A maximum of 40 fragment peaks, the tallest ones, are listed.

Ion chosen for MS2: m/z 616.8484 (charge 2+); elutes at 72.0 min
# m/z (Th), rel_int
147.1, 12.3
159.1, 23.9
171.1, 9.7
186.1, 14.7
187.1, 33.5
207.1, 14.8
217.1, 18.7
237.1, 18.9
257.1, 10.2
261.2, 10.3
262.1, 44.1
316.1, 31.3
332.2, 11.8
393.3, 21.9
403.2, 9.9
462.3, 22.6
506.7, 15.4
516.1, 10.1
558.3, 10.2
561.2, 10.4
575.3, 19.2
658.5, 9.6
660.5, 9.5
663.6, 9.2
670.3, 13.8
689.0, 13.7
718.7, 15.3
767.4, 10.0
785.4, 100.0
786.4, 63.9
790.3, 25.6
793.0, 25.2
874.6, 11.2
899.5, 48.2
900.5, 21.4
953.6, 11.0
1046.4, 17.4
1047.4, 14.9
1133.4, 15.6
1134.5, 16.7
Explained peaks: 147.1 -> y1, 159.1 -> a2, 187.1 -> b2, 262.1 -> y2, 316.1 -> b3-H2O, 393.3 -> y7 2+, 462.3 -> y4, 558.3 -> y5-NH3 or y10-H2O 2+, 575.3 -> y5, 767.4 -> y7-H2O, 785.4 -> y7, 786.4 -> y7 isotope, 899.5 -> y8, 900.5 -> y8 isotope, 1046.4 -> y9
Sequence: VSFNPIITVDK, very high
Modifications: none
Formula: C57H93N13O17
Mass error: +0.8 ppm
Explained intensity: 58%
Cleavages seen: 7 of 10
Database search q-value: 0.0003
Protein: Copper amine oxidase domain protein (HMPREF0389_01225, D6GSY8)
Taxon: Filifactor alocis
Order not shown by the fragments: V1-S2, P5-I6, T8-V9

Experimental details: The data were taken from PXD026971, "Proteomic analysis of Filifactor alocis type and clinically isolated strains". The sample is from Filifactor alocis. Peptides were generated by digestion with trypsin. Fragmentation was carried out by HCD, with Orbitrap Fusion as the instrument. Low-resolution MS/MS; allow 0.5 m/z on fragment masses.